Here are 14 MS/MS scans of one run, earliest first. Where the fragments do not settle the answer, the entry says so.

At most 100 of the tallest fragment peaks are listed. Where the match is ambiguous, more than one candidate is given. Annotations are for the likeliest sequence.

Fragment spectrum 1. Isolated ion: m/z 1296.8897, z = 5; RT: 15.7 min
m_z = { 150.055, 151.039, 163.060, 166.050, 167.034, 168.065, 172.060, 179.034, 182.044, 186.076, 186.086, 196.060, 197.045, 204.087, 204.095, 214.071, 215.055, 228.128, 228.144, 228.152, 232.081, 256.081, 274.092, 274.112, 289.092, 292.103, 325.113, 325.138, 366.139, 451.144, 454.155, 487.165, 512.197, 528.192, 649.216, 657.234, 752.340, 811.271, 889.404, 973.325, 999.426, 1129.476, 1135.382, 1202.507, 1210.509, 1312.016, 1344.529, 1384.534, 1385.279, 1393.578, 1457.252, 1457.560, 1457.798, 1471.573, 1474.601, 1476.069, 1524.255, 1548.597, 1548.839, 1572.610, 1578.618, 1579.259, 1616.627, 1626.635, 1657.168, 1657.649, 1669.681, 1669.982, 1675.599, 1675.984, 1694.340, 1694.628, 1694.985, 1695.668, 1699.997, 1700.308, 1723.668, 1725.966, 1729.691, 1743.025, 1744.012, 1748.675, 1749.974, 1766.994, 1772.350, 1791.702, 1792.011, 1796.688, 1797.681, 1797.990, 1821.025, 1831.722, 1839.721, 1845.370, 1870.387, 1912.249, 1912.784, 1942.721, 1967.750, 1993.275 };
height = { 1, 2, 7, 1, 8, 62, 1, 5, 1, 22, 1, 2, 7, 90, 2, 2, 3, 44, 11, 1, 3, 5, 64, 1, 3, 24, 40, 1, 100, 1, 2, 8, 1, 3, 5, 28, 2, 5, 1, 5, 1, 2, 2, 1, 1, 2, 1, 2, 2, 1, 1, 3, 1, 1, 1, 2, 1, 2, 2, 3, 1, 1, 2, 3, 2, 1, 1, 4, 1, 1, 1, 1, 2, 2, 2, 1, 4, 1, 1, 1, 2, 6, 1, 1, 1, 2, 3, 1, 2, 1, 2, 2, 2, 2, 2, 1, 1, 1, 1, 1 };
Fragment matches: none
Rank 1: unidentified

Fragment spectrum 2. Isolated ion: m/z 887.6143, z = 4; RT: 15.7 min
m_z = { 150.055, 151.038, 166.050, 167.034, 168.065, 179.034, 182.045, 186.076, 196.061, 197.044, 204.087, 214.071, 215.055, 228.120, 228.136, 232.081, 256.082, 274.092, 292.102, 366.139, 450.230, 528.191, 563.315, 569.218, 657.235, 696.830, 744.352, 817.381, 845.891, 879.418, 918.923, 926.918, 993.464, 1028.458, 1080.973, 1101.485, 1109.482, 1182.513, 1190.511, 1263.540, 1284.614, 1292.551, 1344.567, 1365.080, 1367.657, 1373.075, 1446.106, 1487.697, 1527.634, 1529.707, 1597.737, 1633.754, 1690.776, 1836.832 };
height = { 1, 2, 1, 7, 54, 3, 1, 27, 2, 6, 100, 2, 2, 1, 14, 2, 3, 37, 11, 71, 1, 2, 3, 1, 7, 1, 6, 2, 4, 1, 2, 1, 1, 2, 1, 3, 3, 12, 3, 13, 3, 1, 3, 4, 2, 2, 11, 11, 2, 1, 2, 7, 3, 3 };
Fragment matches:
y4: 450.230
y5 +I: 563.315
y8 +NSD: 879.418
y9 +N: 993.464
b7-H2O: 817.381
oxonium HexNAc-2H2O: 168.065
oxonium HexNAc-H2O: 186.076
oxonium HexNAc: 204.087
oxonium NeuAc-H2O: 274.092
oxonium NeuAc: 292.102
oxonium HexHexNAc: 366.139
oxonium Hex2HexNAc: 528.191
oxonium HexHexNAcNeuAc: 657.235
Y1++: 744.352
Y2++: 845.891
Y2+Fuc++: 918.923
Y3++: 926.918
Y0: 1284.614
Y1: 1487.697
Y1+Fuc: 1633.754
Y2: 1690.776
Y2+Fuc: 1836.832
Rank 1: YKN(HexNAc5Hex5Fuc1NeuAc1)NSDISSTR, probability 0.90

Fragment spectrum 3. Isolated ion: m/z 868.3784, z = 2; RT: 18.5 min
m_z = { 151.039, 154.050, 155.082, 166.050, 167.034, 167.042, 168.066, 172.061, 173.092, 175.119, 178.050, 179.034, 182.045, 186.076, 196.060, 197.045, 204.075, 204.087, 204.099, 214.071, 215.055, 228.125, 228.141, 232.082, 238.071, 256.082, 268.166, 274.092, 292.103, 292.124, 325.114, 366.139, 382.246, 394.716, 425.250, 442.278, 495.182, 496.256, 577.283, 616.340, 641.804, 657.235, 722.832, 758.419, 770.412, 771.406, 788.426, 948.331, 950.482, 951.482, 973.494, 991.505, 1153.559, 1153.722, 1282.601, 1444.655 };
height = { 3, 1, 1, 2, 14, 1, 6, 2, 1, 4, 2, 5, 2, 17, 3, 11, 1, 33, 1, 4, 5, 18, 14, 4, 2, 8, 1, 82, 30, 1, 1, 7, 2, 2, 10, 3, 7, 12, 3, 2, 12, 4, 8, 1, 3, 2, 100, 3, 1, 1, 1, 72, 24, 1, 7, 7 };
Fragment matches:
y1 +R: 175.119
y4 +PGL: 442.278
y6 +SS: 616.340
b2 +AT: 173.092
y4-NH3: 425.250
b2-H2O: 155.082
oxonium HexNAc-2H2O: 168.066
oxonium HexNAc-H2O: 186.076
oxonium HexNAc: 204.087
oxonium NeuAc-H2O: 274.092
oxonium NeuAc: 292.103
oxonium HexHexNAc: 366.139
Y0++: 394.716
Y1++: 496.256
oxonium HexHexNAcNeuAc: 657.235
Y0: 788.426
Y1: 991.505
int. PGL: 268.166
Rank 1: ATSSPGLR and O-linked sugar of composition HexNAc1Hex1NeuAc2 (+947.323 Da), position not fixed by the fragments, probability 0.90

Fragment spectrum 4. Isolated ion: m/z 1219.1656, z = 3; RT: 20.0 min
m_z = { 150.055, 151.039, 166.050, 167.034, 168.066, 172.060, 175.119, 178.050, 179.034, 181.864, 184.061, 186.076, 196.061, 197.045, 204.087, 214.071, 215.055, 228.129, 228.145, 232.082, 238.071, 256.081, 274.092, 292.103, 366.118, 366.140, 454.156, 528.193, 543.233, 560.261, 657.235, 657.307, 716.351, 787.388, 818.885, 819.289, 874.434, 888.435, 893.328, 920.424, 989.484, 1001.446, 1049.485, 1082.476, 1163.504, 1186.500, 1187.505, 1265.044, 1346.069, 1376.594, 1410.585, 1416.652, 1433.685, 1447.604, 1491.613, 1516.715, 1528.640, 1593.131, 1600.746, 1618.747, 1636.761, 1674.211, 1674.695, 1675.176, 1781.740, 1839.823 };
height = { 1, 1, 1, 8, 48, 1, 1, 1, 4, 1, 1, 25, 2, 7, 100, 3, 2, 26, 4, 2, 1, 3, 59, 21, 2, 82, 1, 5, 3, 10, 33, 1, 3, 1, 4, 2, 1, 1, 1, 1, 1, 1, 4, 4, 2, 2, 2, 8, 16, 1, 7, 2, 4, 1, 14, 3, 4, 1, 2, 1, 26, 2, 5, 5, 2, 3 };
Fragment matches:
y1 +R: 175.119
y4 +PC(cam)Q: 560.261
y6 +GV: 716.351
y7 +A: 787.388
y8 +T: 888.435
y9 +T: 989.484
b10: 874.434
y4-NH3: 543.233
oxonium HexNAc-2H2O: 168.066
oxonium HexNAc-H2O: 186.076
oxonium HexNAc: 204.087
oxonium NeuAc-H2O: 274.092
oxonium NeuAc: 292.103
oxonium HexHexNAc: 366.140
oxonium Hex2HexNAc: 528.193
oxonium HexHexNAcNeuAc: 657.235
Y1++: 818.885
Y2++: 920.424
Y3++: 1001.446
Y4++: 1082.476
Y5++: 1163.504
Y0: 1433.685
Y1: 1636.761
Y2: 1839.823
Rank 1: GTANTTTAGVPC(cam)QR, glycosylated (about 2222 Da of glycan, composition uncertain), probability 0.90

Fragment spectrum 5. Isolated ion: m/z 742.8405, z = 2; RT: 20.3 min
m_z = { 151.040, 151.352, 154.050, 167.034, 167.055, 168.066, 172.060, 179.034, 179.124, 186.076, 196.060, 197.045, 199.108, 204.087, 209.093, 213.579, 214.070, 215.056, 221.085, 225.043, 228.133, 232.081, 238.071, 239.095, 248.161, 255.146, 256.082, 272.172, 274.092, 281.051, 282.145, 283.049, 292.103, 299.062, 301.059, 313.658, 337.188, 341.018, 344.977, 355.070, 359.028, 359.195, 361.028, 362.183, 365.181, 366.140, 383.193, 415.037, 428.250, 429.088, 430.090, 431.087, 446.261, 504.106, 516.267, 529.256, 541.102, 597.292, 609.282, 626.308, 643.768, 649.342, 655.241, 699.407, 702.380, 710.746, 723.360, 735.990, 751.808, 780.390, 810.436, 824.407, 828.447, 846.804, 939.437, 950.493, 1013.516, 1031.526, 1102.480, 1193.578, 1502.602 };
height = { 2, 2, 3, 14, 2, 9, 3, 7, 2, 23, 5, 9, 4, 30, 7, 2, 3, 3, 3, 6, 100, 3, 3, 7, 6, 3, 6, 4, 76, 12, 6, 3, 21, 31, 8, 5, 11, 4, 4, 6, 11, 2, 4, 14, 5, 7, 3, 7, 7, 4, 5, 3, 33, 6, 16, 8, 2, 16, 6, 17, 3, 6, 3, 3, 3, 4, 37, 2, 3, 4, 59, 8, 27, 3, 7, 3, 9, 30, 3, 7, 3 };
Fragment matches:
y2 +TK: 248.161
y4 +PT: 446.261
y7 +PGV: 699.407
b4: 383.193
y4-H2O: 428.250
b2-H2O: 209.093
b4-H2O: 365.181
a2: 199.108
oxonium HexNAc-2H2O: 168.066
oxonium HexNAc-H2O: 186.076
oxonium HexNAc: 204.087
oxonium NeuAc-H2O: 274.092
oxonium NeuAc: 292.103
oxonium HexHexNAc: 366.140
Y1++: 516.267
Y0: 828.447
Y1: 1031.526
Rank 1: EPGVPTTK plus O-linked sugar of composition HexNAc1Hex1NeuAc1 (+656.228 Da), site not determined, probability 0.90

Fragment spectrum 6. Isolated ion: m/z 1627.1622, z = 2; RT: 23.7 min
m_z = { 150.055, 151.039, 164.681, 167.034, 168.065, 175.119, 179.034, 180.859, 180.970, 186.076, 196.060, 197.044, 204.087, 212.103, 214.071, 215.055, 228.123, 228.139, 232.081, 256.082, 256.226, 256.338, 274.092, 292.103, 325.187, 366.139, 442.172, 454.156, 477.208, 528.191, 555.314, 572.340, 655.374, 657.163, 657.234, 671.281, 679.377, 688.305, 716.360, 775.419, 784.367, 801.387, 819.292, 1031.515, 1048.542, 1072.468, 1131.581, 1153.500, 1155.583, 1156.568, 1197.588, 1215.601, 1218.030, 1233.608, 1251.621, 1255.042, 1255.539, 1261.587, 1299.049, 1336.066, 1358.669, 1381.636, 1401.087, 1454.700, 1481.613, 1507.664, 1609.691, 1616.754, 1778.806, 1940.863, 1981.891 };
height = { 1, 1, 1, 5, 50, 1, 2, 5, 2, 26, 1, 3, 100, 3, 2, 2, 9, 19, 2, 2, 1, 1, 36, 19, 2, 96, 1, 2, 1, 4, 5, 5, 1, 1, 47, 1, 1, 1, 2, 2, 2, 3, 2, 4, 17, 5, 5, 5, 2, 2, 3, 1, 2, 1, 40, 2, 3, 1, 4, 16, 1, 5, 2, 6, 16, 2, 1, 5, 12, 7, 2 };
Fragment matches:
y5: 572.340
b5: 477.208
b7 +PN: 688.305
b8 +L: 801.387
y5-NH3: 555.314
b7-NH3: 671.281
b8-NH3: 784.367
oxonium HexNAc-2H2O: 168.065
oxonium HexNAc-H2O: 186.076
oxonium HexNAc: 204.087
oxonium NeuAc-H2O: 274.092
oxonium NeuAc: 292.103
oxonium HexHexNAc: 366.139
oxonium Hex2HexNAc: 528.191
oxonium HexHexNAcNeuAc: 657.234
Y0: 1048.542
Y1: 1251.621
Y2: 1454.700
Y3: 1616.754
Y4: 1778.806
Y5: 1940.863
int. NP: 212.103
int. PNL: 325.187
Rank 1: AFGSNPN(HexNAc4Hex5NeuAc2)LTK, probability 0.90

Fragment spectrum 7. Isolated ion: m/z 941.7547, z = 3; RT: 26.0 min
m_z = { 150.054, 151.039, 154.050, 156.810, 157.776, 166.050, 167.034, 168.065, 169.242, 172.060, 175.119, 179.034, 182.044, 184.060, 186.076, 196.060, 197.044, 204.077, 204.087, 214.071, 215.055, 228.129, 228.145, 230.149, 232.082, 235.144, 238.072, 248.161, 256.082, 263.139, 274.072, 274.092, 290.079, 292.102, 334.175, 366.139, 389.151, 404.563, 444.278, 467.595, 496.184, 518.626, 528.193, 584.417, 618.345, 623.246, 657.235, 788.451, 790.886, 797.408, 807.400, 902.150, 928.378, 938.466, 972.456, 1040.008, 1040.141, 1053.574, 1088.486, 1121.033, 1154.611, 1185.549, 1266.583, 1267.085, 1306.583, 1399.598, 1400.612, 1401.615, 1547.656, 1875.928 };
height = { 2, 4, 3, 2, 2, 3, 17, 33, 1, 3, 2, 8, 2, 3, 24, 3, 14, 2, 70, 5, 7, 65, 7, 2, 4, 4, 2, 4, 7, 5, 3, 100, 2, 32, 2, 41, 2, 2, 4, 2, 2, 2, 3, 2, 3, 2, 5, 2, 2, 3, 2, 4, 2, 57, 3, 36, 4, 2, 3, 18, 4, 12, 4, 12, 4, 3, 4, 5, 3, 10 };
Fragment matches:
y2 +TK: 248.161
y4 +PV: 444.278
y6 +SS: 618.345
y8 +GL: 788.451
y10 +HQ: 1053.574
y11 +T: 1154.611
y15++: 807.400
b2 +VY: 263.139
b3 +A: 334.175
b5 +C(cam)E: 623.246
b9: 1088.486
y2-H2O: 230.149
a2: 235.144
oxonium HexNAc-2H2O: 168.065
oxonium HexNAc-H2O: 186.076
oxonium HexNAc: 204.087
oxonium NeuAc-H2O: 274.092
oxonium NeuAc: 292.102
oxonium HexHexNAc: 366.139
oxonium HexHexNAcNeuAc: 657.235
Y0++: 938.466
Y1++: 1040.008
Y0: 1875.928
int. C(cam)E: 290.079
int. C(cam)EV: 389.151
Rank 1: VYAC(cam)EVTHQGLSSPVTK, carrying O-linked sugar of composition HexNAc1Hex1NeuAc2 (+947.323 Da) at an undetermined site, probability 0.90

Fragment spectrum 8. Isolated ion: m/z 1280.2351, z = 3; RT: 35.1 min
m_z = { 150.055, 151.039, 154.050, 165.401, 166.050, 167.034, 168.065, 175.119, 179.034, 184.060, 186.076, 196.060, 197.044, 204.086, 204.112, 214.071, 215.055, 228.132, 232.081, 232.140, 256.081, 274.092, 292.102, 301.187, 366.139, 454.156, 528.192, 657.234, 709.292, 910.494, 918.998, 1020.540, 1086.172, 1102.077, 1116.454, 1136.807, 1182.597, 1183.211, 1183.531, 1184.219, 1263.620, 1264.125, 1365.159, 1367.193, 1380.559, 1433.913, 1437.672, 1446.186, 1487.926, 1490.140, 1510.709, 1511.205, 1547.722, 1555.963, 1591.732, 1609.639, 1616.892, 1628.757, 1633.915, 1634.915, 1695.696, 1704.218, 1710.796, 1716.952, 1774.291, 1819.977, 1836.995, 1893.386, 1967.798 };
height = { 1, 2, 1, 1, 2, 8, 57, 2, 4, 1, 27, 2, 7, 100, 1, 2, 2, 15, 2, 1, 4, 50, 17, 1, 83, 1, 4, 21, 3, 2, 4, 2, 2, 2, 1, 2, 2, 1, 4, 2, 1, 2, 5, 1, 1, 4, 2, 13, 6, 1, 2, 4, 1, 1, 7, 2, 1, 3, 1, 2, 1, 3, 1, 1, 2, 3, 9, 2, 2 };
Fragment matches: none
Rank 1: no confident match

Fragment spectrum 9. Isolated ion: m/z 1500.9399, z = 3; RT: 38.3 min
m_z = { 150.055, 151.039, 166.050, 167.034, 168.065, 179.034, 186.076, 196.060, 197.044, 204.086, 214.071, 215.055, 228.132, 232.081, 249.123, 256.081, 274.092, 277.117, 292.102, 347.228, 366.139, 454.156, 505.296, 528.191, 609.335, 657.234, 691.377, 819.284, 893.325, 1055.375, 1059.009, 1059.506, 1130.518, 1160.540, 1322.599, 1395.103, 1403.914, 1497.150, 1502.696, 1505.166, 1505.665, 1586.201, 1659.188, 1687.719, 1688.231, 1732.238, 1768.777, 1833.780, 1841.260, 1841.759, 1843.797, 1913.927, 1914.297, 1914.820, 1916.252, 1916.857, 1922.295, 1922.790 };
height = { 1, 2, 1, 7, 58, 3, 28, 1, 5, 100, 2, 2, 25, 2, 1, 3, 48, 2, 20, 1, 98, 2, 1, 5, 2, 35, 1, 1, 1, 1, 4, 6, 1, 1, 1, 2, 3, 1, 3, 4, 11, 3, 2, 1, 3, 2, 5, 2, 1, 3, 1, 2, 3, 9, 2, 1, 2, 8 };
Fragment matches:
y3 +SLK: 347.228
y5 +SA: 505.296
y6 +W: 691.377
b2 +FE: 277.117
a2: 249.123
oxonium HexNAc-2H2O: 168.065
oxonium HexNAc-H2O: 186.076
oxonium HexNAc: 204.086
oxonium NeuAc-H2O: 274.092
oxonium NeuAc: 292.102
oxonium HexHexNAc: 366.139
oxonium Hex2HexNAc: 528.191
oxonium HexHexNAcNeuAc: 657.234
Y1++: 1059.009
Y2++: 1160.540
Y4++: 1322.599
Y0: 1913.927
Y1++ 13C: 1059.506
Rank 1: FEVDSPVYNATWSASLK with an N-glycan of about 2587 Da, composition not settled, probability 0.90

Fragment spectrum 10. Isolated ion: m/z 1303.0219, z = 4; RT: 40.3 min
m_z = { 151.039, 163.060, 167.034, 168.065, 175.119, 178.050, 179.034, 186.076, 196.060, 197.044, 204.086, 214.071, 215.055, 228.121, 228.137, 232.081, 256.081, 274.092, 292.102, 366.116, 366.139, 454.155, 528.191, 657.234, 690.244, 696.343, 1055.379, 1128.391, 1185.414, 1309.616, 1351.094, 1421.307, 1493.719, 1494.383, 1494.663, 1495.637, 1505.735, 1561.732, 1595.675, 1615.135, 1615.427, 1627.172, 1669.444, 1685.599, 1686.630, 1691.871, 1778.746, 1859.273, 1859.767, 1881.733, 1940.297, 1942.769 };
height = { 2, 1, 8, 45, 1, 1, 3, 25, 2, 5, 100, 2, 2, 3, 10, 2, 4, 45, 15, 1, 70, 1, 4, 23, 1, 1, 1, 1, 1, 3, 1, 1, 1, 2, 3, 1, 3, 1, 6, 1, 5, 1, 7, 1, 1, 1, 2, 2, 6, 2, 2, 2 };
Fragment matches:
y1 +R: 175.119
y5: 696.343
b9: 1128.391
b10 +G: 1185.414
b15: 1685.599
b17 +PV: 1881.733
oxonium HexNAc-2H2O: 168.065
oxonium HexNAc-H2O: 186.076
oxonium HexNAc: 204.086
oxonium NeuAc-H2O: 274.092
oxonium NeuAc: 292.102
oxonium HexHexNAc: 366.139
oxonium Hex2HexNAc: 528.191
oxonium HexHexNAcNeuAc: 657.234
Y1++: 1595.675
Y4++: 1859.273
Y5++: 1940.297
Y4++ 13C: 1859.767
Rank 1: GC(cam)SC(cam)FSDWQGPGC(cam)SVPVPANQSFWTR plus an N-glycan near 2222 Da; its composition is open, probability 0.90

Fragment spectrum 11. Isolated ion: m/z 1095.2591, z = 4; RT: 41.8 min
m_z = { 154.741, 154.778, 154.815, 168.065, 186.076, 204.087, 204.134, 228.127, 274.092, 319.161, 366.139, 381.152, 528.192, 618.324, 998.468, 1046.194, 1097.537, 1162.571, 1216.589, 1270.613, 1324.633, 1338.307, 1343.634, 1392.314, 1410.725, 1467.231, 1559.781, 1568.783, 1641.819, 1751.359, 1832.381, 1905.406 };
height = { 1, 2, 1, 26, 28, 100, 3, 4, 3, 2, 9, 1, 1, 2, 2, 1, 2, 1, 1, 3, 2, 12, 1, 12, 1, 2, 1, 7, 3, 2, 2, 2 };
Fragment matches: none
Rank 1: no confident match

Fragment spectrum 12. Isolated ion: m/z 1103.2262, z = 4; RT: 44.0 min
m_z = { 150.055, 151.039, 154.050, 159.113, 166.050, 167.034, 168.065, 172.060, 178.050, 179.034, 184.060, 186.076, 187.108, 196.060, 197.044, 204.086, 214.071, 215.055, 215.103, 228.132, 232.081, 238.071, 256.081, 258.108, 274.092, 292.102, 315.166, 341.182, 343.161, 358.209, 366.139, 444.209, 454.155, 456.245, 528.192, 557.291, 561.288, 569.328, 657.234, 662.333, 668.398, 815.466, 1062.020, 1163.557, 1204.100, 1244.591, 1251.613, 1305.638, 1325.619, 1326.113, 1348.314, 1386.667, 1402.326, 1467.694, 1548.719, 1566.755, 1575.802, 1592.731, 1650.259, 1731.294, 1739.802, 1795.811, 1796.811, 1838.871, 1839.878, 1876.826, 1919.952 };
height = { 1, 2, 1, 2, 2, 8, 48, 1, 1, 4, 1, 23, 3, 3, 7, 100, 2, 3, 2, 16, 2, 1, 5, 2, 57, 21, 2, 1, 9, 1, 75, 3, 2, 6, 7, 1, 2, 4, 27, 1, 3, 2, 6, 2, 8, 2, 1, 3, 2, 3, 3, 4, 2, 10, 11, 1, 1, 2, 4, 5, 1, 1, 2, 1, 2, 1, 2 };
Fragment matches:
y10: 1163.557
b2 +DV: 215.103
b3 +Q: 343.161
b4 +I: 456.245
b5 +I: 569.328
b6 +V: 668.398
b7 +F: 815.466
a2: 187.108
a3: 315.166
oxonium HexNAc-2H2O: 168.065
oxonium HexNAc-H2O: 186.076
oxonium HexNAc: 204.086
oxonium NeuAc-H2O: 274.092
oxonium NeuAc: 292.102
oxonium HexHexNAc: 366.139
oxonium Hex2HexNAc: 528.192
oxonium HexHexNAcNeuAc: 657.234
Y1++: 1204.100
Y2++: 1305.638
Y3++: 1386.667
Y4++: 1467.694
Y5++: 1548.719
int. VQ: 228.132
Rank 1: DVQIIVFPEDGIHGFN(HexNAc4Hex5NeuAc2)FTR as its M+1 isotope, probability 0.90

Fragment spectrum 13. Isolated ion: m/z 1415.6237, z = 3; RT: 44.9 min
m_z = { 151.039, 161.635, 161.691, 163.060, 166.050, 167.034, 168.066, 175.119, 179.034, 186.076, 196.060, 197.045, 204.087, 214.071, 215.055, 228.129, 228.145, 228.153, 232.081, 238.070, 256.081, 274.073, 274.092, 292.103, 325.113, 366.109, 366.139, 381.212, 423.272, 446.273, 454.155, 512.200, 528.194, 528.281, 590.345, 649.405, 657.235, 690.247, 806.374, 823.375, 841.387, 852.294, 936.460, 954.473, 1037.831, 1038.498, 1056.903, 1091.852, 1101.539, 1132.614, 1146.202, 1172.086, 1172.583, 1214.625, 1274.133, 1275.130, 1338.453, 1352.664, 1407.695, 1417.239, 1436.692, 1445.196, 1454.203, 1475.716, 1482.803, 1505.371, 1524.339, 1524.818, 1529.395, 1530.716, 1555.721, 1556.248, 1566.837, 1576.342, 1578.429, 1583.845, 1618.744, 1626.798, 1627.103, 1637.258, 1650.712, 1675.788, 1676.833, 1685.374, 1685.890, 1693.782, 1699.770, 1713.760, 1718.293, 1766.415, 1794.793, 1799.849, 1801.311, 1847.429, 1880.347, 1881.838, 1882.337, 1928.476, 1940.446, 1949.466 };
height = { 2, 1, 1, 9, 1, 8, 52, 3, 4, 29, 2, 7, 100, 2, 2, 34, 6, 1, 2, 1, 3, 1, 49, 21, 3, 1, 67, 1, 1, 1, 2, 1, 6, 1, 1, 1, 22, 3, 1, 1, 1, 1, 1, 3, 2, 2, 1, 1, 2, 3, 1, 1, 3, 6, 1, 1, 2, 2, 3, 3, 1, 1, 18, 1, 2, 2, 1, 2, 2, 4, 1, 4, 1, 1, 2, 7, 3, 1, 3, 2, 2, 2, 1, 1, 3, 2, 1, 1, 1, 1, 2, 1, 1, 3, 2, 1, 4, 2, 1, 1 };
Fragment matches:
y3 +SFK: 381.212
y4 +F: 528.281
y6 +YD: 806.374
b7: 841.387
b8 +I: 954.473
b9 +F: 1101.539
b10 +I: 1214.625
b7-H2O: 823.375
b8-H2O: 936.460
oxonium HexNAc-2H2O: 168.066
oxonium HexNAc-H2O: 186.076
oxonium HexNAc: 204.087
oxonium HexHexNAc: 366.139
oxonium Hex2HexNAc: 528.194
Y0++: 1352.664
Y1++: 1454.203
Rank 1: ELC(cam)TISHIFIPAMGNITYDFSFK, glycosylated (about 1541 Da of glycan, composition uncertain), probability 0.90

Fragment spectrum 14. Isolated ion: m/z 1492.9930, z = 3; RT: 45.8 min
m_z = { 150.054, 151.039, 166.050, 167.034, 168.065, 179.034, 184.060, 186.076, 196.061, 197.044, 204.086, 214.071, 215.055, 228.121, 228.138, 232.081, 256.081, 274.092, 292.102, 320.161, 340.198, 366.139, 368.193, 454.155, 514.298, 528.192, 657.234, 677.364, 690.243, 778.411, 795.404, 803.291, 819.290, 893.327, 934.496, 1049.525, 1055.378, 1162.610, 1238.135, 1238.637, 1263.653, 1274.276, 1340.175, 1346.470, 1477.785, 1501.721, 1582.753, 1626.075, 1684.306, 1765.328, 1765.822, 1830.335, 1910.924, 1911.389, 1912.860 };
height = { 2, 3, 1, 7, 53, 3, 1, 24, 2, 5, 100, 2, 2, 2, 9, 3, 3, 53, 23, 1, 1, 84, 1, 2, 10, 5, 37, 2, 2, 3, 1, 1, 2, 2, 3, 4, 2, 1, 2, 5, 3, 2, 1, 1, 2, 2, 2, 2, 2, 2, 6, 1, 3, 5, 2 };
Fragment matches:
y5: 514.298
y6 +Y: 677.364
y7 +T: 778.411
y9 +GV: 934.496
y10 +D: 1049.525
y11 +I: 1162.610
y12 +T: 1263.653
y14 +TL: 1477.785
b3 +TAF: 320.161
b7: 795.404
oxonium HexNAc-2H2O: 168.065
oxonium HexNAc-H2O: 186.076
oxonium HexNAc: 204.086
oxonium NeuAc-H2O: 274.092
oxonium NeuAc: 292.102
oxonium HexHexNAc: 366.139
oxonium Hex2HexNAc: 528.192
oxonium HexHexNAcNeuAc: 657.234
Y1++: 1238.135
Y4++: 1501.721
Y5++: 1582.753
int. PGNV: 368.193
Y1++ 13C: 1238.637
Rank 1: TAFITN(HexNAc4Hex5NeuAc2)FTLTIDGVTYPGNVK, probability 0.90

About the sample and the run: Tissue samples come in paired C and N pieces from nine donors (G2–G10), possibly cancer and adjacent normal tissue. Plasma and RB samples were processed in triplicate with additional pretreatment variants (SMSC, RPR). Conditions of this sample: material: serum. For digestion, trypsin was used. Ions fragmented via HCD.